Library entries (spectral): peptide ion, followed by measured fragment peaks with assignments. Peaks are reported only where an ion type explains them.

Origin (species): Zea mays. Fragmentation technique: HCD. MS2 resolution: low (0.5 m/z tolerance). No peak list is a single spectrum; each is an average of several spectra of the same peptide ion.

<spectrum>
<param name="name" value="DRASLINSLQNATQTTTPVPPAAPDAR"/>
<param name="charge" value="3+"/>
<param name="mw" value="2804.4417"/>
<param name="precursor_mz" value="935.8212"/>
<mz>990.63 794.53 991.61 246.20 795.53 1091.65 697.47 1098.65 656.49 642.61 970.64 1192.71 1283.73 1092.64 1384.83 770.55 1293.74 857.57 777.51 543.33 971.60 1284.73 1193.73 1099.65 899.75 1385.80 600.42 1255.74 657.54 893.60 1512.91 1294.78 942.62 1815.98</mz>
<int>999 679 481 379 285 164 159 148 147 125 124 107 101 100 97 95 88 79 78 75 74 70 67 63 62 61 61 56 56 54 53 52 52 29</int>
<label>"y10" "y8" "y10 M+1" "y2" "y8 M+1" "y11" "y7" "b10" "b6" "b12(2+)" "b9" "y12" "b12" "y11 M+1" "b13" "b7" "y13" "b8" "y8-NH3" "b5" "b9 M+1" "b12 M+1" "y12 M+1" "b10 M+1" "b17-H2O(2+)" "b13 M+1" "y6" "a12" "b6 M+1" "y9" "b14" "y13 M+1" "a9" "b17"</label>
</spectrum>
P(correct): 0.99